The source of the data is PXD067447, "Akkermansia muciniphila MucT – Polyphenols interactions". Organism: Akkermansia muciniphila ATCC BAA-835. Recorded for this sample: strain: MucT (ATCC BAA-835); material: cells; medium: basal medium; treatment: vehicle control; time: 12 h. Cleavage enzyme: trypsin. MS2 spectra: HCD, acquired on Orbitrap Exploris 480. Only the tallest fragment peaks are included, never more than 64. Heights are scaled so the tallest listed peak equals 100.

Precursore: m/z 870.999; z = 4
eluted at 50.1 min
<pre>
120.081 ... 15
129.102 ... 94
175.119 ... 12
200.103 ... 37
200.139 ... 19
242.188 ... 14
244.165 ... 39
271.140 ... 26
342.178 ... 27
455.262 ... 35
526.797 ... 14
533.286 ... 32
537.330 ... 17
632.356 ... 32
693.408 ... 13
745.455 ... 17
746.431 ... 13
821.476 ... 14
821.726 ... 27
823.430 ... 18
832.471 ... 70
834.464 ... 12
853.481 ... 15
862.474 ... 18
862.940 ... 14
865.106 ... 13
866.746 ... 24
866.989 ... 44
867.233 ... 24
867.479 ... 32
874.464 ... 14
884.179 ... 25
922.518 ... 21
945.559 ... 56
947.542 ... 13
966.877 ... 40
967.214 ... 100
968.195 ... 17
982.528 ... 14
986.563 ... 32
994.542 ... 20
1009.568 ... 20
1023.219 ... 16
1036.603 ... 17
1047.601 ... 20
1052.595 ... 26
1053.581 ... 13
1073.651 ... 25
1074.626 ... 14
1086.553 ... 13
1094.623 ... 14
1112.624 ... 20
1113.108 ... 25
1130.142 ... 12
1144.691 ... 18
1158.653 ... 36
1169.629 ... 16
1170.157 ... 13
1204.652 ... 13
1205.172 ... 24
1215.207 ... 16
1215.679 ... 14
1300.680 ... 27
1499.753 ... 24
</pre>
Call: AQAALKPVMAALGSTVKVETEAGLAKLSLVGIGMR, 99%
Monoisotopic mass: 3479.9572 Da | Backbone bonds with an ion: 17 of 34 | Organism: Akkermansia muciniphila | Measured neutral mass: 3479.967 Da
Peak labels: 175.119 is y1, 200.103 is b2, 200.139 is internal AK, 242.188 is internal LK, 271.140 is b3, 342.178 is b4, 455.262 is b5, 526.797 is b11(2+), 533.286 is y5, 537.330 is y10(2+), 632.356 is y6, 746.431 is b16-H2O(2+), 832.471 is y8, 866.746 is p-NH3(4+), 922.518 is y18(2+), 945.559 is y9, 966.877 is y29(3+), 967.214 is y29(3+) isotope, 986.563 is y19(2+), 1009.568 is y30(3+), 1052.595 is b11, 1073.651 is y10, 1094.623 is y33(3+), 1130.142 is y22(2+), 1144.691 is y11, 1158.653 is y23(2+), 1204.652 is b25(2+), 1215.207 is y24(2+)